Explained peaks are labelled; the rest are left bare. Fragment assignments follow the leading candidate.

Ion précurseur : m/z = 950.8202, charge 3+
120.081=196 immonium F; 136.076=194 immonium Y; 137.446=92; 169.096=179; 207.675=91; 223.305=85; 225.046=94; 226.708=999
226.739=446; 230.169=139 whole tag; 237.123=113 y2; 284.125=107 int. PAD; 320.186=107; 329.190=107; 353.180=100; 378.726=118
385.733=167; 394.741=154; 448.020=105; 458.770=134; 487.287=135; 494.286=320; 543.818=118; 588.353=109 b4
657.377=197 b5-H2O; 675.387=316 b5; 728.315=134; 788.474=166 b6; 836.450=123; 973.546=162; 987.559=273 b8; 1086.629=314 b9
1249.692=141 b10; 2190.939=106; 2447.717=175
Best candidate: (+229.16)-GSITSIQAVYVPADDLTDPAPATTFA - 0.90
Mods: a TMT 6/10/11-plex tag on the N-terminus
Chemical formula: C125[13C]4H201N28[15N]O43
Precursor error: -5.3 ppm
Backbone bonds with an ion: 7 of 25
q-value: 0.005
From protein: ATP synthase subunit beta, chloroplastic (atpB, P19366)
Position in protein: 319-344
Taxon: Arabidopsis thaliana
Observed mass: 2849.439 Da
Specificity: one end was not made by the enzyme
Stretches of unproven order: G1-T4, Q7-A8, V11-T24, F25-A26

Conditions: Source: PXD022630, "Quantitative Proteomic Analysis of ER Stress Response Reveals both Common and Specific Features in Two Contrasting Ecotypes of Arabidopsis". Origin (species): Arabidopsis thaliana. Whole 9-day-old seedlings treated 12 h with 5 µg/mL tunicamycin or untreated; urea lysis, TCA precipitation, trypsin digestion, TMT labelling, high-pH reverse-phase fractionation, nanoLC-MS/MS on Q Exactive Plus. Recorded for this sample: material: whole seedlings. The proteins were cleaved with trypsin. Frag. method: HCD.